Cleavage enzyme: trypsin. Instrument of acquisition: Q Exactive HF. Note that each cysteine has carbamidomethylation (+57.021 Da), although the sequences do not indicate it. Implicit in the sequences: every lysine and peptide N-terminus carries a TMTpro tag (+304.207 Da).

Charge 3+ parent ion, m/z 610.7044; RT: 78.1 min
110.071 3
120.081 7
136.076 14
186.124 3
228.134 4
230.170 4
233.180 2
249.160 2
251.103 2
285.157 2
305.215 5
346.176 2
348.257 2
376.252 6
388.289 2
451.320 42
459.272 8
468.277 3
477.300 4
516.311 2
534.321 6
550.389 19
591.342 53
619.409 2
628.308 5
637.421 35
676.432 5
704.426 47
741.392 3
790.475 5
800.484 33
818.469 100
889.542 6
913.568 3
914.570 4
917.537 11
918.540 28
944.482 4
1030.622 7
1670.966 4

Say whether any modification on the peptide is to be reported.
No, none to report.

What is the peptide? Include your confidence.
ATGGLNVLYSVK
Estimated confidence: secure
Alternatives: -

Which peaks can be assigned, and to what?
[(136.076, "Imm-Y"), (228.134, "internal-LN"), (251.103, "internal-YS"), (285.157, "internal-GLN"), (305.215, "intact tag"), (348.257, "a1"), (376.252, "b1"), (451.320, "y1"), (477.300, "b2"), (516.311, "b3-H2O"), (534.321, "b3"), (550.389, "y2"), (591.342, "b4"), (619.409, "y3-H2O"), (637.421, "y3"), (676.432, "a5"), (704.426, "b5"), (790.475, "a6"), (800.484, "y4"), (818.469, "b6"), (889.542, "a7"), (913.568, "y5"), (917.537, "b7"), (1030.622, "b8")]

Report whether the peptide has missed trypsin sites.
Zero missed sites.

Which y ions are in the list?
y1, y2, y3, y4 and y5.

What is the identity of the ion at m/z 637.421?
The peak at m/z 637.421 comes from y3, that is, the last 3 residues (SVK), charge 1+.